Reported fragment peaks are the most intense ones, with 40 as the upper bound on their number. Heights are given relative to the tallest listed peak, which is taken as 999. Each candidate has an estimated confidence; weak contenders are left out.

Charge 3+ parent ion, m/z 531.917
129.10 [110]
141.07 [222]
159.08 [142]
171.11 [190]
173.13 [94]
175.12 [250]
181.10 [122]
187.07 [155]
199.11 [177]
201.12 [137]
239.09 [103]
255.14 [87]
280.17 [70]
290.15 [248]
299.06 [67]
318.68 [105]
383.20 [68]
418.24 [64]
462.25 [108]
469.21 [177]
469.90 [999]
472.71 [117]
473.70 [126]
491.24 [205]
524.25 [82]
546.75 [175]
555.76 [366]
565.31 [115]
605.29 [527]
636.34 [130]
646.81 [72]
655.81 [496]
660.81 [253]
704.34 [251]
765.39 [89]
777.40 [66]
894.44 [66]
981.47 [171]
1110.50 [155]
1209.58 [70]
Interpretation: ADPTVESEEAFKN(deam)R
Confidence in the match: firm
Chemical formula: C67H104N18O27; Intensity explained: 78%; Taxon: Homo sapiens; Measured neutral mass: 1592.729 Da
Peak annotations:
y12(3+): 469.90
y10(2+): 605.29
y11(2+): 655.81
y9(2+): 555.76
y12(2+): 704.34
y1: 175.12
y2: 290.15
y8(2+): 491.24
int PT-CO: 171.11
int PT: 199.11
y9-H2O(2+): 546.75
y8: 981.47
y9: 1110.50
b2: 187.07
a2: 159.08
int TV: 201.12
y5: 636.34
int PT-H2O: 181.10
y4: 565.31
y5(2+): 318.68
int TV-CO: 173.13
y6: 765.39
y11-H2O(2+): 646.81
y10: 1209.58
y6(2+): 383.20
y7: 894.44
y3: 418.24

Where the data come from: The biological source of the sample is Homo sapiens. The digesting enzyme was trypsin. Dissociation method: HCD.